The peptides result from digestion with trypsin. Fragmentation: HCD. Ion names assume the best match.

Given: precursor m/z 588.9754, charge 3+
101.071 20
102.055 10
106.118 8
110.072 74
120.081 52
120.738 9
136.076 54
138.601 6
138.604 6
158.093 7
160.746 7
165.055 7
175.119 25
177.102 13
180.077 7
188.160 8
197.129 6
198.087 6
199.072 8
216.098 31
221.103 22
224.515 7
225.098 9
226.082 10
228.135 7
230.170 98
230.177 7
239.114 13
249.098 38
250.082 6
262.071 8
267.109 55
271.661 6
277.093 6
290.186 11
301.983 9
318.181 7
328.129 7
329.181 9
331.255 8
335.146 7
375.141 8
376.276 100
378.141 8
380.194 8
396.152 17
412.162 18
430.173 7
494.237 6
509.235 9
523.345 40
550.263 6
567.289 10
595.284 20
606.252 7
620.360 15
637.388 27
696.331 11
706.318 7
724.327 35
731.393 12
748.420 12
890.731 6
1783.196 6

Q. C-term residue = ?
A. K (lysine).

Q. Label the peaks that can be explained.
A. 376.276 = y1 +K[TMT6plex]; 523.345 = y2 +F; 637.388 = y3 +N; 216.098 = b2 +TN; 329.181 = b3 +L; 595.284 = b5 +EH; 724.327 = b6 +E; 620.360 = y3-NH3; 748.420 = y4-NH3; 198.087 = b2-H2O; 199.072 = b2-NH3; 706.318 = b6-H2O; 567.289 = a5; 696.331 = a6; 228.135 = NL internal; 239.114 = EH-CO internal; 249.098 = EH-H2O internal; 267.109 = EH internal; 378.141 = EHE-H2O internal; 380.194 = LEH internal; 396.152 = EHE internal; 412.162 = HEY-H2O internal; 430.173 = HEY internal; 494.237 = NLEH internal; 509.235 = LEHE internal; 101.071 = imm. Q; 102.055 = imm. E; 110.072 = imm. H; 120.081 = imm. F; 136.076 = imm. Y; 230.170 = tag ion

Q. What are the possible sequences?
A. TNLEHEYIQNFK[TMT6plex] (very strong)

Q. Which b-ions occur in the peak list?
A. b2, b3, b5 and b6.

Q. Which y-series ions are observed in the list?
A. y1, y2 and y3.

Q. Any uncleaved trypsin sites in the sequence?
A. Zero missed sites.